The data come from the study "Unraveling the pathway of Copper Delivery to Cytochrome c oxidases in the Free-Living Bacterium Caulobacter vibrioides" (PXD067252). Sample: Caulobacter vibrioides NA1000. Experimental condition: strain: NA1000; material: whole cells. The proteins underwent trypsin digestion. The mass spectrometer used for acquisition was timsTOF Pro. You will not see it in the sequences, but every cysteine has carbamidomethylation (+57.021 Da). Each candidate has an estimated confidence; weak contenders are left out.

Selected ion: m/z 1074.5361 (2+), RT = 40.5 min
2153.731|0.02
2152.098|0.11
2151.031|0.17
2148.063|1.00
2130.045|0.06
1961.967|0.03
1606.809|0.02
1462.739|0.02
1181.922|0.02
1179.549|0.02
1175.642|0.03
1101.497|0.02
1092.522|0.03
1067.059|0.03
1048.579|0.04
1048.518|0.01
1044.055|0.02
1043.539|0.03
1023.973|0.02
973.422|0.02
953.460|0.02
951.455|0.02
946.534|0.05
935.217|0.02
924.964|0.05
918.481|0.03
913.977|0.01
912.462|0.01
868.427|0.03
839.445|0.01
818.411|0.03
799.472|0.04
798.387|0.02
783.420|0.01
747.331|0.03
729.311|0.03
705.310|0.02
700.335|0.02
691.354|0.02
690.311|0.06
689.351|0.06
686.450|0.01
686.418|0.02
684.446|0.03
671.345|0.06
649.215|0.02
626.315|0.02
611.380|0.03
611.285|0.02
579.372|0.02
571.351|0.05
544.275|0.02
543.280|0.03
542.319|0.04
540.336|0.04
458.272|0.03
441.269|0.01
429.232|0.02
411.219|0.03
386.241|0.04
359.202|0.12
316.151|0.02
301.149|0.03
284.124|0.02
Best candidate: VSNIEM[+15.9949]GPEGATFDIIVSPR (prob. 0.99)
Modified residues: oxidation on M6; Formula: C93H150N24O32S; Error: +0.4 ppm; Explained intensity: 55%; Cleavages seen: 13 of 19; Protein's organism: Caulobacter vibrioides; Observed mass: 2147.058 Da; Stretches of unproven order: V1-S2, I4-E5, P8-E9, G10-A11, S18-R20
Fragment annotation:
b3-17 284.124
b3 301.149
y3 359.202
int. DIIV 441.269
y4 458.272
b5 543.280
y5 571.351
b6-64 626.315
y6 684.446
b6 690.311
b7-18 729.311
b7 747.331
y7 799.472
y8 946.534
b9 973.422
b11 1101.497
y11 1175.642
y18 1961.967
precursor 2148.063